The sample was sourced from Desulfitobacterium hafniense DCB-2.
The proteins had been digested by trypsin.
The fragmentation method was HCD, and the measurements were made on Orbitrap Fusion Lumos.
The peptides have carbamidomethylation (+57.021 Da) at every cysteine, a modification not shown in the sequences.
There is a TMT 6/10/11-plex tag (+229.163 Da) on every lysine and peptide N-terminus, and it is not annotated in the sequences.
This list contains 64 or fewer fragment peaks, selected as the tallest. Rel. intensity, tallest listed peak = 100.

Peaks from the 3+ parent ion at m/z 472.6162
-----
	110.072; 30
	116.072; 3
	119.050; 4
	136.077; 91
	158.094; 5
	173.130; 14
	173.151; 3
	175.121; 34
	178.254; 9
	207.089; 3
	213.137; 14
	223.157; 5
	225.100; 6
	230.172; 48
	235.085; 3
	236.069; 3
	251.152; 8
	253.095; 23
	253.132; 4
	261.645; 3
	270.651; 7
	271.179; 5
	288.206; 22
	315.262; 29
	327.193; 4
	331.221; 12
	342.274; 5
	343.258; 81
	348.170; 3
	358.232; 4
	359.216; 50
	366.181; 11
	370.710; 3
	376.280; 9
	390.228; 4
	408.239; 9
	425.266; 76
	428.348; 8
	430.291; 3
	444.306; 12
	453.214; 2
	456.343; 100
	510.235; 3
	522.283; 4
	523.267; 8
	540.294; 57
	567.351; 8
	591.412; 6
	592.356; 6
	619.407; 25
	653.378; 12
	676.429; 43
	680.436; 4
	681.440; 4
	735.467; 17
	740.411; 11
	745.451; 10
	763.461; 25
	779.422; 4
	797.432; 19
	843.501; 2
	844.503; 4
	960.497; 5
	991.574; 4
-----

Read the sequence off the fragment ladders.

The precursor is at m/z 472.6162, its charge is 3+, and its neutral mass is 1414.827 Da.

y series from the C-terminal end, starting value H2O + H+ (19.018):
y1 175.121: +156.103 = R
y2 288.206: +113.085 = L/I
y3 425.266: +137.060 = H
y4 540.294: +115.028 = D
y5 653.378: +113.084 = L/I
y6 740.411: +87.033 = S
y7 797.432: +57.021 = G
y8 960.497: +163.065 = Y
MH+ exceeds the last y ion by 455.34, corresponding to tentatively L/I + L/I, after taking off the terminal +229.16

Stepping through the b ions from the N-terminus, beginning from a proton (1.007):
b1 343.258: +342.251 = L/I with the terminal +229.16
b2 456.343: +113.085 = L/I
b3 619.407: +163.064 = Y
b4 676.429: +57.022 = G
b5 763.461: +87.032 = S
b7 991.574: +228.113 = possibly D + L/I, or E + V, or M + P
Spacing between the final b ion and MH+ minus water: 406.25 = residues not identified by this step

The match is the peptide ILYGSIDHLR. Its calculated mass is 1414.814 Da. Caveat: nothing in these steps tells L from I.

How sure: 99%
Assignments:
* 110.072 = imm. H
* 136.077 = imm. Y
* 158.094 = y1-17
* 175.121 = y1
* 213.137 = y3^2+
* 223.157 = int(HL-28)
* 225.100 = int(DH-28)
* 230.172 = tag ion
* 251.152 = int(HL)
* 253.095 = int(DH)
* 261.645 = y4-18^2+
* 270.651 = y4^2+
* 271.179 = y2-17
* 288.206 = y2
* 315.262 = a1
* 327.193 = y5^2+
* 343.258 = b1
* 366.181 = int(IDH)
* 370.710 = y6^2+
* 408.239 = y3-17
* 425.266 = y3
* 428.348 = a2
* 453.214 = int(SIDH)
* 456.343 = b2
* 522.283 = y4-18
* 523.267 = y4-17
* 540.294 = y4
* 591.412 = a3
* 619.407 = b3
* 653.378 = y5
* 676.429 = b4
* 735.467 = a5
* 740.411 = y6
* 745.451 = b5-18
* 763.461 = b5
* 779.422 = y7-18
* 797.432 = y7
* 960.497 = y8
* 991.574 = b7